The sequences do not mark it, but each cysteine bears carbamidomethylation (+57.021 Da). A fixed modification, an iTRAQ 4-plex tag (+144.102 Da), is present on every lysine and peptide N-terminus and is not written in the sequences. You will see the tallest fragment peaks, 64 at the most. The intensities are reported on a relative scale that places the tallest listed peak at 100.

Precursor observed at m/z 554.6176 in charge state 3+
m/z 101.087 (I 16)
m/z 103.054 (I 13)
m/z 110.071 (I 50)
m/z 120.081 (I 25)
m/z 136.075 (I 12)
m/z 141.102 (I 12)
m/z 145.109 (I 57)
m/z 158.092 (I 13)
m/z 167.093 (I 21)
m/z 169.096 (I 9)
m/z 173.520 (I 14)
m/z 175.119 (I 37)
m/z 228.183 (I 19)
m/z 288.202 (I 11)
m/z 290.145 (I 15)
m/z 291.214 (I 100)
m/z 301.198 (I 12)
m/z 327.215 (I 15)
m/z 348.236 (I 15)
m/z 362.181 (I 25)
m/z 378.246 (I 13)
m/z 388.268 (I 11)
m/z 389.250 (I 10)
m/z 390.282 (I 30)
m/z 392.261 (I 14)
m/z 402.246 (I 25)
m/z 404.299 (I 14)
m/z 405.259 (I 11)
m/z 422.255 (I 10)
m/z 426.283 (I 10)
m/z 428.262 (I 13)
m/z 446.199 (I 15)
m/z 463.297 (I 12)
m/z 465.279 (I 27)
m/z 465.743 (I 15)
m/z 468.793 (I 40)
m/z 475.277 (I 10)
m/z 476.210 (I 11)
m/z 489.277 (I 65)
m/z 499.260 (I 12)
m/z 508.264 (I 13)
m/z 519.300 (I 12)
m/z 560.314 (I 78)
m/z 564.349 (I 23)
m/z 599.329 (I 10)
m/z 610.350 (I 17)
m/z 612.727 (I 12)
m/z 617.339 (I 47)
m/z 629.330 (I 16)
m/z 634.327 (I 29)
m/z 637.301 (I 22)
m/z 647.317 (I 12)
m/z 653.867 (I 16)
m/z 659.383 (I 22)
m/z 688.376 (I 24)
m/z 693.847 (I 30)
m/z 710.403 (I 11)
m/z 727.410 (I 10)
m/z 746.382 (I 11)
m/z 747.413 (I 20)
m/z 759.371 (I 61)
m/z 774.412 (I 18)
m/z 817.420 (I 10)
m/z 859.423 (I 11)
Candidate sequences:
1) MELERP[+15.9949]GGNEITR 0.40
2) other 0.60
Peak identities:
* 145.109 = intact tag
* 175.119 = y1
* 693.847 = b11^2+
* 637.301 = b10^2+
* 629.330 = y11^2+
* 508.264 = y9^2+
* 158.092 = y1-NH3
* 647.317 = b4
* 499.260 = y9-H2O^2+
* 746.382 = y7
* 859.423 = y8
* 389.250 = y3

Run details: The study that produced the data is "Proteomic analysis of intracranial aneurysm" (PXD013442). Biological source: Homo sapiens. Pooled tissue disrupted in liquid nitrogen, lysed in 0.5% SDS/100 mM TEAB, BCA assay; serum pooled and depleted with MARS-14 column; iTRAQ labelling; LC-MS/MS on LTQ Orbitrap. Conditions of this sample: material: brain vessel tissue; groups in itraq mix: control and three intracranial aneurysm subgroups (pooled). The digestion used trypsin. Recorded with HCD fragmentation (instrument: LTQ Orbitrap).